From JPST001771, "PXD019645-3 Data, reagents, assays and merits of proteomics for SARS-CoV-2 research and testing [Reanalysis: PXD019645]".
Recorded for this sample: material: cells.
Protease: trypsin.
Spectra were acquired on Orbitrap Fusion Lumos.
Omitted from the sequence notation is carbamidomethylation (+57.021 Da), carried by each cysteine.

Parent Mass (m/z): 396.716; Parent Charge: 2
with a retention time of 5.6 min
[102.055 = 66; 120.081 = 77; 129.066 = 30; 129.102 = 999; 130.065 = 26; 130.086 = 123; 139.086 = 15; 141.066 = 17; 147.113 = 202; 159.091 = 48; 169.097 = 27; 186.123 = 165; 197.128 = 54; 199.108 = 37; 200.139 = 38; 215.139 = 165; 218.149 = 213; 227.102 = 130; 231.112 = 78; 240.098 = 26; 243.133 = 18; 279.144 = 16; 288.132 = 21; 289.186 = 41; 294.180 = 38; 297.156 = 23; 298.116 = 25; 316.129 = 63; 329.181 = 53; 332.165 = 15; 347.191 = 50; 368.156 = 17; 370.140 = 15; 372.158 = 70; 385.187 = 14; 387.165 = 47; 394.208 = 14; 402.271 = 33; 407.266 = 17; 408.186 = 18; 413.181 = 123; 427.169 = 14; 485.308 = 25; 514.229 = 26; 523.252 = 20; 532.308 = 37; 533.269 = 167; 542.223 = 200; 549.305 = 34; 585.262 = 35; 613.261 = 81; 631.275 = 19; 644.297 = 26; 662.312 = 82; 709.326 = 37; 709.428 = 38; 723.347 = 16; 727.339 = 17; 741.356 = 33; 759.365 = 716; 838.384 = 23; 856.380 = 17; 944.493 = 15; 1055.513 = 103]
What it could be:
* KDYPAAK, probability 0.90
Modified residues: none | Chemical formula: C36H57N9O11 | Matched intensity: 36% | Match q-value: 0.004 | Precursor neutral mass: 791.417 Da | Stretches of unproven order: K1-D2, Y3-P4
Peak labels: 129.10 y1-18 | 130.09 y1-17 | 147.11 y1 | 200.14 y2-18 | 218.15 y2 | 227.10 b2-17 | 279.14 b5-18^2 | 289.19 y3 | 549.31 y5